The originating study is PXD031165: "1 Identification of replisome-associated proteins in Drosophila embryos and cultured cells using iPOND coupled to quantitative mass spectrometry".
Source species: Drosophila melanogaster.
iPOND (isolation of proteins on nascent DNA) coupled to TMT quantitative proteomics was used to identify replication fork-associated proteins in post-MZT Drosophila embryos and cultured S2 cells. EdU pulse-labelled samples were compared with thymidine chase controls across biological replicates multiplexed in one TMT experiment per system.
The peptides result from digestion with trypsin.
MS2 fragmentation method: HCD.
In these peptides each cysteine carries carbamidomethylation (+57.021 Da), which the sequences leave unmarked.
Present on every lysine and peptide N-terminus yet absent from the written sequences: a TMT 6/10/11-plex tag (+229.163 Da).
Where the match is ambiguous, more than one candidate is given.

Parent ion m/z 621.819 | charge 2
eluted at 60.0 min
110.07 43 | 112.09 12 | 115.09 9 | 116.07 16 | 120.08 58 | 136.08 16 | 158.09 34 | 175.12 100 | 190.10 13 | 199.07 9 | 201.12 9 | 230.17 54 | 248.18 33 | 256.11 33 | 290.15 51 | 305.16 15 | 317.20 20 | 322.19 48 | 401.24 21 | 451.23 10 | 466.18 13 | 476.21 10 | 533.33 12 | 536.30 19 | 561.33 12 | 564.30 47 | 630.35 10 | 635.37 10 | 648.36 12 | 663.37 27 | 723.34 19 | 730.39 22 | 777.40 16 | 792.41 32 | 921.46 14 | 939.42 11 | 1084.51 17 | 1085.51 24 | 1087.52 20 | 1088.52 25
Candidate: GNYVEEFR (prob. 99%)
Modifications: only the fixed ones
Calculated monoisotopic mass: 1241.6243 Da
Share of listed intensity explained: 54%
Cleavages seen: 6 of 7
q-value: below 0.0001
From protein: Fragile X messenger ribonucleoprotein 1 homolog (Fmr1, Q9NFU0)
Location: 220-227
Precursor neutral mass: 1241.623 Da
Residues the ladder does not order: G1-N2
Peak labels: immonium R-NH3 (112.09); immonium F (120.08); immonium Y (136.08); y(1)-NH3 (158.09); y(1) (175.12); tag ion (230.17); y(2)-NH3 (305.16); y(2) (322.19); b(2) (401.24); y(3) (451.23); a(3) (536.30); b(3) (564.30); a(4) (635.37); b(4) (663.37); b(5) (792.41); b(6) (921.46); y(7)-NH3 (939.42)